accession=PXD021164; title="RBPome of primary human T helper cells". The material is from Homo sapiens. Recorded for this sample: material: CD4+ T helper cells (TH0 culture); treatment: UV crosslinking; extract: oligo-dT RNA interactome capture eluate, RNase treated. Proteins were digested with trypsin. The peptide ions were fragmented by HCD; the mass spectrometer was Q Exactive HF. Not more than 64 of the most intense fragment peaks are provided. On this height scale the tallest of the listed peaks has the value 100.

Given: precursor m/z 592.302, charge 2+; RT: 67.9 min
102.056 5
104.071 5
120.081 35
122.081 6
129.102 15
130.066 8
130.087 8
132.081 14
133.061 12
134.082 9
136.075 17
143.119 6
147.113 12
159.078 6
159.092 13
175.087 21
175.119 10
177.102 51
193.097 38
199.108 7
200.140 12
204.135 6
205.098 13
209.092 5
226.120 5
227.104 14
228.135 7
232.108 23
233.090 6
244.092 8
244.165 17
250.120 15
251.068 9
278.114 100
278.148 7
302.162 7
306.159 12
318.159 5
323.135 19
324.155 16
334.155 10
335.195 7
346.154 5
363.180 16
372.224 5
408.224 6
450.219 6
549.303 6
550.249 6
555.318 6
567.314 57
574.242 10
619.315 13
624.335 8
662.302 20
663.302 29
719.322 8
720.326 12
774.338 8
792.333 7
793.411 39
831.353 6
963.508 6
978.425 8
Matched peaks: {"102.056": "Imm-E", "129.102": "y_1-H2O", "130.087": "y_1-NH3", "136.075": "Imm-Y", "147.113": "y_1", "193.097": "a_1", "244.165": "y_2", "250.120": "a_2", "278.114": "b_2", "324.155": "int PEP", "549.303": "y_5-H2O", "550.249": "int PEPPE", "567.314": "y_5", "793.411": "y_7", "963.508": "y_9"}
Candidate sequences:
  (cam)-YGIPEPPEPK | 80%
  none of these | 20%
Neutral mass: 1182.589 Da